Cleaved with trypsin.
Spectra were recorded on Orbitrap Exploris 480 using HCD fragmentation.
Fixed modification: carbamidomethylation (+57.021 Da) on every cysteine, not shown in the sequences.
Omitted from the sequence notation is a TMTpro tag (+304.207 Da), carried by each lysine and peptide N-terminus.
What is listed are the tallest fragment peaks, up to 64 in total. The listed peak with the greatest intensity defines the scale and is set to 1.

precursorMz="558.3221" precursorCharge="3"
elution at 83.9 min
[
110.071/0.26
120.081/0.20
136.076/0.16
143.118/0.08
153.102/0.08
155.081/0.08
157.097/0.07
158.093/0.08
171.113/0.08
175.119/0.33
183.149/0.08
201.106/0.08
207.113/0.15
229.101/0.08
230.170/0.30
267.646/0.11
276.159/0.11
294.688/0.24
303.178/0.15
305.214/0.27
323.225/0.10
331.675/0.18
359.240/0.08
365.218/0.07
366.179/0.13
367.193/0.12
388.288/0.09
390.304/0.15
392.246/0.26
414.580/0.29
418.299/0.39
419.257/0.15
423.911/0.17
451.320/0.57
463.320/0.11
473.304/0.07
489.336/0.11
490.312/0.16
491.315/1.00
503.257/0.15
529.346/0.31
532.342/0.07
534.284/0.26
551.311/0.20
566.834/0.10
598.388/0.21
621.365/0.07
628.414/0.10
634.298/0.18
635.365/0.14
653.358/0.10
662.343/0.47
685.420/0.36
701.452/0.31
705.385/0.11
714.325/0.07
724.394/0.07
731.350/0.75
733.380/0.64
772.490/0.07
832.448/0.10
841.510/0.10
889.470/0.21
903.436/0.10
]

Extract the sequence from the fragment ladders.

Precursor m/z = 558.3221, charge = 3+, neutral mass = 1671.944 Da.

y-ion ladder, read starting at the C-terminus, from H2O plus a proton (19.018):
y1 451.320: +432.302 = K(+304.21)
y2 598.388: +147.068 = F
y3 685.420: +87.032 = S
y ion 841.510: +156.090 = a gap that fits R, or G + V (order open)
End of the y ladder to MH+: 831.44 = an unassigned stretch

The b series goes from the N-terminus, and its starting value is a proton (1.007):
b1 419.257: +418.250 = N with the terminal +304.21
b2 534.284: +115.027 = D
b3 662.343: +128.059 = Q
b4 733.380: +71.037 = A
b5 832.448: +99.068 = V
b6 889.470: +57.022 = G

From b 889.470, y 685.420 and the neutral mass: 99.07 = V

NDQAVGVSFK, calculated mass 1671.944 Da, is the peptide that was matched.

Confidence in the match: 99%
Assigned peaks:
y1 451.320
y2 598.388
y3 685.420
y5 841.510
b1 419.257
b2 534.284
b3 662.343
b4 733.380
b5 832.448
b6 889.470
a4 705.385
immonium F 120.081
tag ion 305.214
Apparently also in the isolation window: SVPLATAPMAEQR, charge 3, m/z 558.98; its peaks: y1 175.119, y2 303.178, b2 491.315, y4 503.257, y5 634.298, b4 701.452, y6 731.350, b5 772.490, y8 903.436